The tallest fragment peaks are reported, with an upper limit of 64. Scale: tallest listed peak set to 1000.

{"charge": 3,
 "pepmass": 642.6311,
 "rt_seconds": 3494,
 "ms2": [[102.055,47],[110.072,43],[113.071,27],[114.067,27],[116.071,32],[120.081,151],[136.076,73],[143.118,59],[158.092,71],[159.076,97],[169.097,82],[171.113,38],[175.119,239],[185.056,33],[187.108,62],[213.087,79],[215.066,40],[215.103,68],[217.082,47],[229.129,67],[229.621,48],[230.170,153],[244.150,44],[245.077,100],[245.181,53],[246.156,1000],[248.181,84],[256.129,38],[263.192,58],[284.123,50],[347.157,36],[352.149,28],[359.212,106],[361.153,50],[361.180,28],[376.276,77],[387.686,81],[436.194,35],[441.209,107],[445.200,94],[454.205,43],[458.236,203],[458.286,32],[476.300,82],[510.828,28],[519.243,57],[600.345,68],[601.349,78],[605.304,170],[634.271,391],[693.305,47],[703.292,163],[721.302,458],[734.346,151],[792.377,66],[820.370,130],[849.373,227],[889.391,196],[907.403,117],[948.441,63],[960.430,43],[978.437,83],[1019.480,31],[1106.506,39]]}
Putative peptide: [TMT6plex]-EC[Carbamidomethyl]DSVSAVDEFPDAR (prob. 90%)
Molecular formula: C77[13C]4H125N20[15N]O31S
Monoisotopic mass: 1924.8676 Da
Precursor mass error: +2.0 ppm
Bonds covered: 14 of 14
Source protein: OTU domain-containing protein 4 (Otud4, B2RRE7)
Neutral mass: 1924.871 Da
Residues whose order the peaks leave open: none
Peaks accounted for: y1 = 175.12 | y2 = 246.16 | y3 = 361.18 | y4 = 458.24 | y4^2+ = 229.62 | y5 = 605.30 | y6 = 734.35 | y7 = 849.37 | y8 = 948.44 | y9 = 1019.48 | y10 = 1106.51 | b1 = 359.21 | b2 = 519.24 | b3 = 634.27 | b4 = 721.30 | b5 = 820.37 | b6 = 907.40 | b7 = 978.44 | y1-NH3 = 158.09 | y2-NH3 = 229.13 | y4-NH3 = 441.21 | b4-H2O = 703.29 | b6-H2O = 889.39 | b7-H2O = 960.43 | a4 = 693.31 | a5 = 792.38 | internal AV-CO = 143.12 | internal SA = 159.08 | internal SV-H2O = 169.10 | internal AV = 171.11 | internal SV = 187.11 | internal PD = 213.09 | internal VD = 215.10 | internal DE-CO = 217.08 | internal DE = 245.08 | internal PDA = 284.12 | Imm-E = 102.06 | Imm-F = 120.08 | intact tag = 230.17

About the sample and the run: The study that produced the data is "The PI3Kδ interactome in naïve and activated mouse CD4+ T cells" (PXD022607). The material is from Mus musculus. Sample conditions: material: CD4+ T cell blasts; extract: streptavidin affinity purification; mixed: p110δ-AviTag vs control pull-down, unstimulated vs TCR-stimulated. Enzyme: trypsin. Fragmentation by HCD; spectra measured on Q Exactive Plus.